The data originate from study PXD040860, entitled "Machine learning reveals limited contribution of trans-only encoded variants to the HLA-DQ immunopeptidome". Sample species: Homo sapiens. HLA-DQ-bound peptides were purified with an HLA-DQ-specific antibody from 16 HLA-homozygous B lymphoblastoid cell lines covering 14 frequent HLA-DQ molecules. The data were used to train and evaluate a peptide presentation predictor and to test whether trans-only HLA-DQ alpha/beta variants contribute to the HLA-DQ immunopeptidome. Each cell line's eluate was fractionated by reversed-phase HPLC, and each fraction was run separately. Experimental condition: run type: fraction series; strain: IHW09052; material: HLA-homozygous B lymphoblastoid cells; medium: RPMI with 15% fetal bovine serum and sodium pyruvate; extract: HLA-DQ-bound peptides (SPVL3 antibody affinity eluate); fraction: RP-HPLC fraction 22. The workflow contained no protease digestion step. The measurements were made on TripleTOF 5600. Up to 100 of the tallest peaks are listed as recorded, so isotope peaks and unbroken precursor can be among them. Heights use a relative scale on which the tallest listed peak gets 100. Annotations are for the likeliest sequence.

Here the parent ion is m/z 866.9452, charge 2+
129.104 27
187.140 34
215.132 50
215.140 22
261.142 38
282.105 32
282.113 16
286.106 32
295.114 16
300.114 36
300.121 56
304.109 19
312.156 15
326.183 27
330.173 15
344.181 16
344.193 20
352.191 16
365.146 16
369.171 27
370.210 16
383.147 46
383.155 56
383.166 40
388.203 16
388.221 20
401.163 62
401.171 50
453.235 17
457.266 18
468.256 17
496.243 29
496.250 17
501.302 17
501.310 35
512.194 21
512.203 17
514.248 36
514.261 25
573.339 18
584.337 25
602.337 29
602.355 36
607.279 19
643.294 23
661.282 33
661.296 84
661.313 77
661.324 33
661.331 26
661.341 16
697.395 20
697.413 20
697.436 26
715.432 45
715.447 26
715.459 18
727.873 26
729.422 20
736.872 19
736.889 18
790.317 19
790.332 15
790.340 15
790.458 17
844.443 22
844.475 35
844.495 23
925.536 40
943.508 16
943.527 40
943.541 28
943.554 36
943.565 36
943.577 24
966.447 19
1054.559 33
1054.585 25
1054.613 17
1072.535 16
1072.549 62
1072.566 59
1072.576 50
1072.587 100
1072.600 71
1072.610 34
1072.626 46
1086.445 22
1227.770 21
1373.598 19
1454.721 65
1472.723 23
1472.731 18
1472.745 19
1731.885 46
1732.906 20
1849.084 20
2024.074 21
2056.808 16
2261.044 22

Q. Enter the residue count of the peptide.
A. 16 amino acid residues.

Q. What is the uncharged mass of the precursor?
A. Applying (m/z − 1.00728) × 2 yields 1731.876 Da.

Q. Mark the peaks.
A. 261.14 (y2); 344.18 (y3-18); 370.21 (b4-18); 388.22 (b4); 401.16 (internal PSDT); 457.27 (internal ITLE); 501.30 (b5); 514.25 (internal PSDTI); 584.34 (b6-18); 602.36 (b6); 643.29 (y6-18); 661.30 (y6); 697.41 (b7-18); 715.43 (b7); 727.87 (b14-18^2+); 736.87 (b14^2+); 790.34 (y7); 844.48 (b8); 925.54 (b9-18); 943.54 (b9); 1054.59 (b10-18); 1072.59 (b10); 1454.72 (b14-18); 1472.75 (b14)

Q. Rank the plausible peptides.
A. TGKTITLEVEPSDTIE, probability 99%

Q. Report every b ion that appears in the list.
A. b4, b5, b6, b7, b8, b9, b10 and b14.